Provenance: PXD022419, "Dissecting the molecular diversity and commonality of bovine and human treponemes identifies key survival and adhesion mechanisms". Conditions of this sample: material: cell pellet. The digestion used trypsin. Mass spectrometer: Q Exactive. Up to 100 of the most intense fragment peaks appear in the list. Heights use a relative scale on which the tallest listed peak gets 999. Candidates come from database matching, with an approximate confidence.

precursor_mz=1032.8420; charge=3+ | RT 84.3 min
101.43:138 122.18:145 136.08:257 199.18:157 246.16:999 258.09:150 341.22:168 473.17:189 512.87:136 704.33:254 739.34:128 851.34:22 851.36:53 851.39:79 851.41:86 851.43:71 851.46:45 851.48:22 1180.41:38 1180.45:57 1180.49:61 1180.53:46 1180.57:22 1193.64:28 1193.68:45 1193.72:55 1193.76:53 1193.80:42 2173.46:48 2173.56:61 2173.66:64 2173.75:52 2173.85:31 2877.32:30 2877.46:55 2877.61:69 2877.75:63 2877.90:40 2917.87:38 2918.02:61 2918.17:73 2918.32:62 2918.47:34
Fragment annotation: 246.16: y2 +AR; 704.33: y8; 851.41: y9 +F; 1180.53: y12 +EAE; 341.22: b3 +IIN; 739.34: y15-18^2; 199.18: a2; 136.08: imm Y
Possible sequences:
1. IINLDALTYAGNAASLSDIEAEFGGSAADAR (0.60)
2. something unlisted (0.40)
Observed mass: 3095.504 Da